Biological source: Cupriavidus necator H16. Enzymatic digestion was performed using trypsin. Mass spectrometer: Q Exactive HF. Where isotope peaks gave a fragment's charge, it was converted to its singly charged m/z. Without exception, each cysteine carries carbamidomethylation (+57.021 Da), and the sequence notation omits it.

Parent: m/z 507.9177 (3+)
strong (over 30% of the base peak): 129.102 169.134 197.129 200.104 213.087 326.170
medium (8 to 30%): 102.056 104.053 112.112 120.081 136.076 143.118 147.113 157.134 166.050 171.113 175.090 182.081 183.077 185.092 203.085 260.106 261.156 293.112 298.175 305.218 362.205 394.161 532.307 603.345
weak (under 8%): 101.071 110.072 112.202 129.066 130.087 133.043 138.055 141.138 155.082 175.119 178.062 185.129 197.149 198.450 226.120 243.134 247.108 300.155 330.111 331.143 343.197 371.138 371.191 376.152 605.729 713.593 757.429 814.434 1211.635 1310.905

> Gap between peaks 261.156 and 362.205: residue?
Taking the difference yields 101.049, in agreement with threonine (T), residue mass 101.048.

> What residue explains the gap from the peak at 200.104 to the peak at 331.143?
The two peaks differ by 131.039; this matches methionine (M), residue mass 131.040.

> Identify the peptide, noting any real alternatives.
1. AQMAGLEAM(ox)AGLTNK | 95%

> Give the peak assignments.
imm Q = 101.071, imm E = 102.056, imm M = 104.053, y1-H2O = 129.102, y1-NH3 = 130.087, y1 = 147.113, b2-NH3 = 183.077, b2 = 200.104, y2 = 261.156, b3 = 331.143, y3 = 362.205, y5 = 532.307, y6 = 603.345